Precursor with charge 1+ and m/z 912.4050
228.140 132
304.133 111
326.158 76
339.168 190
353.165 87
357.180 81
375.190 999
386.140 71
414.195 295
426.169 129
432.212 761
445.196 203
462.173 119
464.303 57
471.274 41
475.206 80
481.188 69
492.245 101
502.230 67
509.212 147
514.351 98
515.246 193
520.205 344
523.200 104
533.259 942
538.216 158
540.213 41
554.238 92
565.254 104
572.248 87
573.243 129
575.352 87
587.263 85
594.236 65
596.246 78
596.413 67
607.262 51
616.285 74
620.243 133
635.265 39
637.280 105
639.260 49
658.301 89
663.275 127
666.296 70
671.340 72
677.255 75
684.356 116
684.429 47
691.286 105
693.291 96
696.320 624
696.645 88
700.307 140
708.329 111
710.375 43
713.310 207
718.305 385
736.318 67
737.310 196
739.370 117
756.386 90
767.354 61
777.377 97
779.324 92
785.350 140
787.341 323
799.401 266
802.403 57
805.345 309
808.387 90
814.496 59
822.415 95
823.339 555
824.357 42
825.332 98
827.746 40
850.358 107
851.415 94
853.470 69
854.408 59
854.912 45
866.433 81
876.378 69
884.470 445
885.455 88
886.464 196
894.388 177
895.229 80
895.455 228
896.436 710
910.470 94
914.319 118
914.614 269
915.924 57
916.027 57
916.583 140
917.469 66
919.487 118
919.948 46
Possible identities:
1. SEYTGPTSA 99%
PTMs: none; Molecular formula: C38H57N9O17; Explained intensity: 39%; From protein: E3 ubiquitin-protein ligase RNF169 (RNF169, Q8NCN4); Taxon: Homo sapiens; Neutral mass: 911.398 Da; Stretches of unproven order: S1-E2
Matched peaks: 357.180 = y4-H2O | 375.190 = y4 | 414.195 = y5-H2O | 432.212 = y5 | 481.188 = b4 | 515.246 = y6-H2O | 520.205 = b5-H2O | 533.259 = y6 | 538.216 = b5 | 635.265 = b6 | 696.320 = y7 | 708.329 = a7 | 718.305 = b7-H2O | 736.318 = b7 | 805.345 = b8-H2O | 823.339 = b8 | 894.388 = prec-H2O

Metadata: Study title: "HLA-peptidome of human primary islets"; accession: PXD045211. Origin (species): Homo sapiens. Sample conditions: material: pancreatic islets; clinical group: non-diabetic donor; treatment: none (untreated); extract: HLA class I-bound peptides (W6/32 immunoprecipitation). Data were acquired on peptides that had not been treated with a protease. Acquisition instrument: timsTOF SCP.